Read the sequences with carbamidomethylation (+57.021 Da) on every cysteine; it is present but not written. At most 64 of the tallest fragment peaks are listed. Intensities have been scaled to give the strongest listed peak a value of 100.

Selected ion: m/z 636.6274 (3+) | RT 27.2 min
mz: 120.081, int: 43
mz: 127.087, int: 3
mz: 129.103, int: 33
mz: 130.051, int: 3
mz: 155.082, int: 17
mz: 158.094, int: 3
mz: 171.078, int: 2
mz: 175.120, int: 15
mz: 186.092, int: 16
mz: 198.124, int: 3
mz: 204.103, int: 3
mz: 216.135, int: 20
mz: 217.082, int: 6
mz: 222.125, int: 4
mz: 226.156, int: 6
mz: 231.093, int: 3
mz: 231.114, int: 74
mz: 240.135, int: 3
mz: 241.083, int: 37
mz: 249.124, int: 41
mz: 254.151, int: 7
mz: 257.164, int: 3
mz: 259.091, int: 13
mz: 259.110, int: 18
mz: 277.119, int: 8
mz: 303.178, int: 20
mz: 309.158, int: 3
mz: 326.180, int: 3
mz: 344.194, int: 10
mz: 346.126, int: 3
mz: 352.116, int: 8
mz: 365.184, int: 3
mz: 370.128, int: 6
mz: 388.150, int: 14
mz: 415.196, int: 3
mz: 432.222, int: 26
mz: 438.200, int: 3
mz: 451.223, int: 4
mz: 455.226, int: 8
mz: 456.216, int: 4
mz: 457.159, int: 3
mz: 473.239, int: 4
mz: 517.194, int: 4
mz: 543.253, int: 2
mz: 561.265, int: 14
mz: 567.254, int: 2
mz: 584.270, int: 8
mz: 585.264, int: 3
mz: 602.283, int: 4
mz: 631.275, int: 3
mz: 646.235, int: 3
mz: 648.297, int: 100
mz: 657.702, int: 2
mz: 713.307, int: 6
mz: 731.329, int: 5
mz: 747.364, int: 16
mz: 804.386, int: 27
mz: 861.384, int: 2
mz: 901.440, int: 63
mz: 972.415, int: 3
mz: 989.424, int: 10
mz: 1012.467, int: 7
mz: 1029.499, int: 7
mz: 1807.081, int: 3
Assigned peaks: y5 at 648.297; y8 at 901.440; imm(F) at 120.081; a2 at 249.124; int(EE-H2O) at 241.083; y7 at 804.386; y3 at 432.222; y2 at 303.178; int(SK) at 216.135; b2-H2O at 259.110; int(PG) at 155.082; y6 at 747.364; y1 at 175.120; y4 at 561.265; b3-H2O at 388.150; int(EE) at 259.091; int(SKQ) at 344.194; b8-H2O at 989.424; b2 at 277.119; y9-NH3 at 1012.467; y9 at 1029.499; int(PGV) at 254.151; int(ES) at 217.082; b4-H2O at 517.194; int(ESKQ) at 473.239; y8(2+) at 451.223; y5-NH3 at 631.275; int(EES) at 346.126; int(SK-H2O) at 198.124; b5-H2O at 646.235; y6-H2O(2+) at 365.184; int(PG-CO) at 127.087; y1-NH3 at 158.094; int(KQ) at 257.164; y3-NH3 at 415.196; int(SKQ-H2O) at 326.180; y4-H2O at 543.253
Peptide call: EFEEESKQPGVSEQ[Deamidated]QR (probable) or EFEEESKQPGVSEQQ[Deamidated]R (unlikely)
Elemental formula: C79H122N22O33 | Theoretical neutral mass: 1906.8545 Da | Species: Homo sapiens | Observed mass: 1906.860 Da | Stretches of unproven order: E1-F2, E3-K7

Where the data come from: Taxonomy: Homo sapiens. Proteolysis: trypsin. Peptides were fragmented with HCD.